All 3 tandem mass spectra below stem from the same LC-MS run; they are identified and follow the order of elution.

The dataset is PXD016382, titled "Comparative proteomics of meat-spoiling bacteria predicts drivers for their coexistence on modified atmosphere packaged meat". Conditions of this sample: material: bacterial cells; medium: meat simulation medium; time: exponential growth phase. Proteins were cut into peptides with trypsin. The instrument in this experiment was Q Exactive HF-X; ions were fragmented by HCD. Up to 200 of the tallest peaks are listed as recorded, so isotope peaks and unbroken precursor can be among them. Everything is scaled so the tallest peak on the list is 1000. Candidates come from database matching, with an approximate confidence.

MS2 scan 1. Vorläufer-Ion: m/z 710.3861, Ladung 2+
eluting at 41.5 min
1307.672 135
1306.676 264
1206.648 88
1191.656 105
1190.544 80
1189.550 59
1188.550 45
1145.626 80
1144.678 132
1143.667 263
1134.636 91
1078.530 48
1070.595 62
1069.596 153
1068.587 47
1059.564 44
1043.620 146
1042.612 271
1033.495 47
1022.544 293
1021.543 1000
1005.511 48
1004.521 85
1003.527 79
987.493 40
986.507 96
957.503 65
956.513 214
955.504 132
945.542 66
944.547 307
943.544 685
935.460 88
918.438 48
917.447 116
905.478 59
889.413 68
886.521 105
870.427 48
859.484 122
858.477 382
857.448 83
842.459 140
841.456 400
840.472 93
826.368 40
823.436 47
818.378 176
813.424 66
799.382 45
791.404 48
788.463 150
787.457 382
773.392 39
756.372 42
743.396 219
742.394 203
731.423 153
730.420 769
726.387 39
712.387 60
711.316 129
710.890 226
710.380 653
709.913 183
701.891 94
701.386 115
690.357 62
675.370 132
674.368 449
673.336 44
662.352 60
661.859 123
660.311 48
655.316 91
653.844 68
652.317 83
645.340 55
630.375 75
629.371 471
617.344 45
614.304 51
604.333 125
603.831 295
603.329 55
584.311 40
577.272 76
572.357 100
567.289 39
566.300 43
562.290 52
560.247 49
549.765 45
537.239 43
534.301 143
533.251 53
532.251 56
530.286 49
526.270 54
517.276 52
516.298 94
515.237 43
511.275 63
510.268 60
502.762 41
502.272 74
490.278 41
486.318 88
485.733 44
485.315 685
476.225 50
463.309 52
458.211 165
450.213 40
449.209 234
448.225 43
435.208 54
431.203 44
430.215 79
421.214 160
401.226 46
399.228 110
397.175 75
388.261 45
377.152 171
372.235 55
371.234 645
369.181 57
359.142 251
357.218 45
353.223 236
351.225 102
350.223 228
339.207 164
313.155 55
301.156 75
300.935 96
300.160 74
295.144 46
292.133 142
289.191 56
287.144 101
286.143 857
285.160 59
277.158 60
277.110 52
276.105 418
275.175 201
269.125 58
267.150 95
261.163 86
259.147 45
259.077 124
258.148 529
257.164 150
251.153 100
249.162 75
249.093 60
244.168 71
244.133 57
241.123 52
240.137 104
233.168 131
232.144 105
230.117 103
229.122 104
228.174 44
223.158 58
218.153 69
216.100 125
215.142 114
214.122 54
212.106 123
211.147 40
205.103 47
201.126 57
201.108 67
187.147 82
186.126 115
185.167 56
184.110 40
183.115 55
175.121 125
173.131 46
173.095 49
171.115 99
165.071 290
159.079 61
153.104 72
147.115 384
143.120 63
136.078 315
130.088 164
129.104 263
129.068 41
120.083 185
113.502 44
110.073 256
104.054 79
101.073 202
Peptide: IN[+0.9840]GIYQTGSPLQK
How sure: near certain, 99%
Runners-up: none
Molecular formula: C63H102N16O21
Calculated mass: 1418.7405 Da
Matched intensity: 45%
Cleavages seen: 11 of 12
Fragment assignments: 101.073 (imm. Q) | 129.104 (y1-H2O) | 130.088 (y1-NH3) | 136.078 (imm. Y) | 143.120 (internal GI-CO) | 147.115 (y1) | 159.079 (internal TG) | 171.115 (internal GI) | 201.126 (a2) | 211.147 (internal PL) | 212.106 (internal QT-H2O) | 229.122 (b2) | 230.117 (internal QT) | 249.162 (internal IY-CO) | 257.164 (y2-H2O) | 258.148 (a3) | 275.175 (y2) | 277.158 (internal IY) | 286.143 (b3) | 287.144 (b3 M+1) | 292.133 (internal YQ) | 339.207 (internal PLQ) | 371.234 (y3-NH3) | 372.235 (y3-NH3 M+1) | 388.261 (y3) | 399.228 (b4) | 449.209 (internal N[+0.9840]GIY) | 450.213 (internal N[+0.9840]GIY M+1) | 485.315 (y4) | 486.318 (y4 M+1) | 502.272 (y9-H2O 2+) | 502.762 (y9-NH3 2+) | 511.275 (y9 2+) | 534.301 (a5) | 562.290 (b5) | 629.371 (y6) | 630.375 (y6 M+1) | 653.844 (y12 2+) | 673.336 (b6-NH3) | 690.357 (b6) | 701.386 (p-H2O 2+) | 701.891 (p-H2O 2+ M+1) | 730.420 (y7) | 731.423 (y7 M+1) | 773.392 (b7-H2O) | 791.404 (b7) | 840.472 (y8-H2O) | 841.456 (y8-NH3) | 842.459 (y8-NH3 M+1) | 858.477 (y8) | 859.484 (y8 M+1) | 917.447 (b9-H2O) | 918.438 (b9-NH3) | 935.460 (b9) | 1003.527 (y9-H2O) | 1004.521 (y9-NH3) | 1021.543 (y9) | 1022.544 (y9 M+1) | 1134.636 (y10) | 1191.656 (y11) | 1306.676 (y12) | 1307.672 (y12 M+1)

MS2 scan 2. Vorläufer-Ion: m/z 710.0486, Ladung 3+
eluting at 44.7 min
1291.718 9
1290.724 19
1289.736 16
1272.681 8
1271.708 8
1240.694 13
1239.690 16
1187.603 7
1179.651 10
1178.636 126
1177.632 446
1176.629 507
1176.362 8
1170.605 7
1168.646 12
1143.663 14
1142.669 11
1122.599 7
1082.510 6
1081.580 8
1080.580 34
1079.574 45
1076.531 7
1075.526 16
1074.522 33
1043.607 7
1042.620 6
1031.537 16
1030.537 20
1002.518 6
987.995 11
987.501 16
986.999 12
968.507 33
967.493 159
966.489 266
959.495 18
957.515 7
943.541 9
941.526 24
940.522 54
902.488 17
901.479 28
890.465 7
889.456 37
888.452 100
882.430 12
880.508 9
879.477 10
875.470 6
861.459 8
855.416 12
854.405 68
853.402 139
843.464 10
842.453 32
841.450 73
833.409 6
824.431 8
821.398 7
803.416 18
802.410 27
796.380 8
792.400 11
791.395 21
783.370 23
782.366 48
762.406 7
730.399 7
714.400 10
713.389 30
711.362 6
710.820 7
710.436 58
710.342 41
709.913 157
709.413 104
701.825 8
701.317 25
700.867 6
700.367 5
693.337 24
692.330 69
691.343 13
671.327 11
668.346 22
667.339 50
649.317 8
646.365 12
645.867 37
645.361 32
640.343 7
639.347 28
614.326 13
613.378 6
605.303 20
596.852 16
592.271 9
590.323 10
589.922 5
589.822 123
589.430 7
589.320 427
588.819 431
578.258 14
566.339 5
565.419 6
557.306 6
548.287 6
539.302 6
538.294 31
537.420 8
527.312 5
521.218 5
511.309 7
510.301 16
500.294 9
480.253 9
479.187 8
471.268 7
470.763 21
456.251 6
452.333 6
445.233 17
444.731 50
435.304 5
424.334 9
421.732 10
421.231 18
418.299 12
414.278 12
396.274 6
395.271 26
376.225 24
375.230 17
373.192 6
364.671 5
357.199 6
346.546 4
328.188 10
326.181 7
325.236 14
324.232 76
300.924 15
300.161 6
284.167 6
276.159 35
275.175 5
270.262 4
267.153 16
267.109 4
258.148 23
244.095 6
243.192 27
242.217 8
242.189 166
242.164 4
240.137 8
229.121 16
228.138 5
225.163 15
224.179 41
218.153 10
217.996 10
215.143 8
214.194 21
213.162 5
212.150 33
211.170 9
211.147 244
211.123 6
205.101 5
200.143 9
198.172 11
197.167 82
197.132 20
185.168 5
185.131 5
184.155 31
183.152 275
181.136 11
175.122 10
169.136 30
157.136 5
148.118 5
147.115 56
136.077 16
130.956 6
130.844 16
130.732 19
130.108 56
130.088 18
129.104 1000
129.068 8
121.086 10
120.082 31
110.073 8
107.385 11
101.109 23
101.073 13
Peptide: KGEELGVQVIDAPVSGGDTGAK at M+1
How sure: very likely, 90%
Runners-up: none
Molecular formula: C90H151N25O34
Calculated mass: 2126.0855 Da
Matched intensity: 26%
Cleavages seen: 15 of 21
Fragment assignments: 101.073 (imm. Q) | 101.109 (a1) | 129.104 (y1-H2O) | 130.088 (y1-NH3) | 130.108 (y1-H2O M+1) | 147.115 (y1) | 148.118 (y1 M+1) | 200.143 (y2-H2O) | 218.153 (y2) | 258.148 (y3-NH3) | 275.175 (y3) | 357.199 (b7 2+) | 376.225 (y4) | 421.231 (b8 2+) | 421.732 (b8 2+ M+1) | 444.731 (y10 2+) | 445.233 (y10 2+ M+1) | 470.763 (b9 2+) | 471.268 (b9 2+ M+1) | 480.253 (y11 2+) | 527.312 (b10 2+) | 557.306 (b5) | 605.303 (y7) | 614.326 (b6) | 692.330 (y8) | 693.337 (y8 M+1) | 713.389 (b7) | 791.395 (y9) | 792.400 (y9 M+1) | 824.431 (b8-NH3) | 841.450 (b8) | 842.453 (b8 M+1) | 843.464 (b8 M+2) | 888.452 (y10) | 889.456 (y10 M+1) | 890.465 (y10 M+2) | 940.522 (b9) | 941.526 (b9 M+1) | 959.495 (y11) | 1074.522 (y12) | 1075.526 (y12 M+1) | 1076.531 (y12 M+2) | 1168.646 (b11) | 1187.603 (y13) | 1239.690 (b12) | 1240.694 (b12 M+1)

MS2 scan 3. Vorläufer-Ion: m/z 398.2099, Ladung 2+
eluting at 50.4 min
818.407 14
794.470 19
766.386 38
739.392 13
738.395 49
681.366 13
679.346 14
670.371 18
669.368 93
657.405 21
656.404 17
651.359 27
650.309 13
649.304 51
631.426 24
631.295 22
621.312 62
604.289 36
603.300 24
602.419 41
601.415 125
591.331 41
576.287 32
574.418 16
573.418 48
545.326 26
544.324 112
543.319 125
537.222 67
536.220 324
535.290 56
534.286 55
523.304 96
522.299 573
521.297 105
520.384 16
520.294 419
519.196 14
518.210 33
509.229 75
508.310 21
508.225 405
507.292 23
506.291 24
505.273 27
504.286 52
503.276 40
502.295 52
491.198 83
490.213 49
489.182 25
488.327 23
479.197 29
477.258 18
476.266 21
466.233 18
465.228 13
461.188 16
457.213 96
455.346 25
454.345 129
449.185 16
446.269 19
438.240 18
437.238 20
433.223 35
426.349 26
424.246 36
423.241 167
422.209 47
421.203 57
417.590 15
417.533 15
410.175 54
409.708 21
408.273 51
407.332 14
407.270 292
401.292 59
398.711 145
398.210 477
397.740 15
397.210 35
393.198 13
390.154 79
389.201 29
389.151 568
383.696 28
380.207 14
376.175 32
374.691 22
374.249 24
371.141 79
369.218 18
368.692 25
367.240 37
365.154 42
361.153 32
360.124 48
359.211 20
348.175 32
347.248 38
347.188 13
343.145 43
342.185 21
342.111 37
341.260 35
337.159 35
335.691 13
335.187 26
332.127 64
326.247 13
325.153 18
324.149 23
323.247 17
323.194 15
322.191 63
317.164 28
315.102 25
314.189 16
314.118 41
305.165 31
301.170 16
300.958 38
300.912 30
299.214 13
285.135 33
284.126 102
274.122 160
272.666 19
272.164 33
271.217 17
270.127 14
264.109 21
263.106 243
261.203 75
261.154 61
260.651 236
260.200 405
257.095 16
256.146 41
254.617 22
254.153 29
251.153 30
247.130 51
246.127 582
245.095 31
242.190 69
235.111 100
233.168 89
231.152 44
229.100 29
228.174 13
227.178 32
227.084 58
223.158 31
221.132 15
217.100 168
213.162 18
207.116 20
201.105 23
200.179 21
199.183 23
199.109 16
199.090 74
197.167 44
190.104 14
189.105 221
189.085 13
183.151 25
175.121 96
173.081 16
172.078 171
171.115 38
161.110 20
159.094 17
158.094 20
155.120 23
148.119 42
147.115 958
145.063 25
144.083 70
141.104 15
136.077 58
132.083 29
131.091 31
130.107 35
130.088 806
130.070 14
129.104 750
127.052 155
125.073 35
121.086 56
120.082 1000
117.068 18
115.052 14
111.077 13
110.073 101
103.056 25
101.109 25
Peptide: GS[-18.0106]FDFLK
How sure: very likely, 90%
Runners-up: none
Molecular formula: C39H54N8O10
Calculated mass: 794.3963 Da
Matched intensity: 64%
Cleavages seen: 6 of 6
Fragment assignments: 101.109 (imm. K) | 120.082 (imm. F) | 121.086 (imm. F M+1) | 127.052 (b2) | 129.104 (y1-H2O) | 130.088 (y1-NH3) | 130.107 (y1-H2O M+1) | 131.091 (y1-NH3 M+1) | 147.115 (y1) | 148.119 (y1 M+1) | 189.105 (internal S[-18.0106]F-CO) | 199.090 (internal S[-18.0106]F-H2O) | 217.100 (internal S[-18.0106]F) | 235.111 (internal FD-CO) | 242.190 (y2-H2O) | 246.127 (a3) | 247.130 (a3 M+1) | 260.200 (y2) | 261.203 (y2 M+1) | 263.106 (internal FD) | 264.109 (internal FD M+1) | 274.122 (b3) | 314.118 (internal S[-18.0106]FD-H2O) | 332.127 (internal S[-18.0106]FD) | 335.187 (y5 2+) | 335.691 (y5 2+ M+1) | 361.153 (a4) | 371.141 (b4-H2O) | 389.151 (b4) | 389.201 (p-H2O 2+) | 390.154 (b4 M+1) | 398.210 (p 2+) | 398.711 (p 2+ M+1) | 407.270 (y3) | 408.273 (y3 M+1) | 410.175 (internal FDF) | 479.197 (internal S[-18.0106]FDF) | 504.286 (y4-H2O) | 505.273 (y4-NH3) | 508.225 (a5) | 509.229 (a5 M+1) | 518.210 (b5-H2O) | 522.299 (y4) | 523.304 (y4 M+1) | 536.220 (b5) | 537.222 (b5 M+1) | 621.312 (a6) | 631.295 (b6-H2O) | 649.304 (b6) | 650.309 (b6 M+1) | 651.359 (y5-H2O) | 669.368 (y5) | 670.371 (y5 M+1) | 738.395 (y6) | 739.392 (y6 M+1)